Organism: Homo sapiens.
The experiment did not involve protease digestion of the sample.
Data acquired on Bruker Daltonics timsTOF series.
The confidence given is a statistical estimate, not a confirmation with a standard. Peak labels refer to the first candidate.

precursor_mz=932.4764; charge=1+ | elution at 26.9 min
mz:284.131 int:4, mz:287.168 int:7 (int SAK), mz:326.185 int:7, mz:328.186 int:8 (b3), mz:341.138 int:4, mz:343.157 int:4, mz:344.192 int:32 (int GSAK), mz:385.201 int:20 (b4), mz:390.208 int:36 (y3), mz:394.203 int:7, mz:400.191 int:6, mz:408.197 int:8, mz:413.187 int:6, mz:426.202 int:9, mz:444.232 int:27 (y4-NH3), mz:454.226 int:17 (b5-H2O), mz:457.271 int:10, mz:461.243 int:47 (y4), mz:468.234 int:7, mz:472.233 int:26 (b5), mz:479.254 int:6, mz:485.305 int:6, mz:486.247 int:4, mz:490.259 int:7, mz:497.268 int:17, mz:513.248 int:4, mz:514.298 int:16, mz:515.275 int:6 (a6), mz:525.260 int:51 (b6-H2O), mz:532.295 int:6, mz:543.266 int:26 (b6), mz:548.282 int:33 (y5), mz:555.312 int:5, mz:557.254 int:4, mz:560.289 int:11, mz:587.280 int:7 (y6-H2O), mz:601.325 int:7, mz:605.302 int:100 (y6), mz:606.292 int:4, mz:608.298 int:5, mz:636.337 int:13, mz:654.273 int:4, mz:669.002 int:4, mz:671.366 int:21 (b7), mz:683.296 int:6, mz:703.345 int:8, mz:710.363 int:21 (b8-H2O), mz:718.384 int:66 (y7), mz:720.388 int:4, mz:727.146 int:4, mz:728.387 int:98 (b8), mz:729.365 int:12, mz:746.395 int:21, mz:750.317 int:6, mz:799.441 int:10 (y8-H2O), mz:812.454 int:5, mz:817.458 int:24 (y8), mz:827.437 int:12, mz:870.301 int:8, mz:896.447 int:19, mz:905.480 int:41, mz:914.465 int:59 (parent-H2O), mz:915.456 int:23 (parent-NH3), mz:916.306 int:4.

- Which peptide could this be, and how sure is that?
  DVLGSAKGW
Posterior probability: 0.99

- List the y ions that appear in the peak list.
  y3, y4, y5, y6, y7 and y8.

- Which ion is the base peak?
  It is y6 at m/z 605.302: the last 6 residues (GSAKGW), charge 1+.

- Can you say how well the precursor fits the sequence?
  Calculated m/z: 932.4836; error: -7.7 ppm.